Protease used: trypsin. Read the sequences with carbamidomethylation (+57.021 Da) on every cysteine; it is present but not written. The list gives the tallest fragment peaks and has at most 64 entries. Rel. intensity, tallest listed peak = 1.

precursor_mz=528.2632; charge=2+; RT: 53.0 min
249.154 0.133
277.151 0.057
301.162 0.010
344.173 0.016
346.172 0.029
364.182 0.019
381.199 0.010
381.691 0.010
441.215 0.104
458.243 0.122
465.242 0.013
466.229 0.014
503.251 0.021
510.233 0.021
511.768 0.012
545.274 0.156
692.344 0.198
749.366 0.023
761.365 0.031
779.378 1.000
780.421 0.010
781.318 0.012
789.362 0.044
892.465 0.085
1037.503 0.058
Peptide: YLSFSPWR (99%)
Mods: none | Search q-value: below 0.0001 | Observed mass: 1054.512 Da | Order not fixed by the main ion series: P6-R8
Annotation: a2 = 249.15; b2 = 277.15; y2-NH3 = 344.17; b3-H2O = 346.17; b3 = 364.18; y3-NH3 = 441.22; y3 = 458.24; y4 = 545.27; y5 = 692.34; y6-H2O = 761.37; y6 = 779.38; y7 = 892.47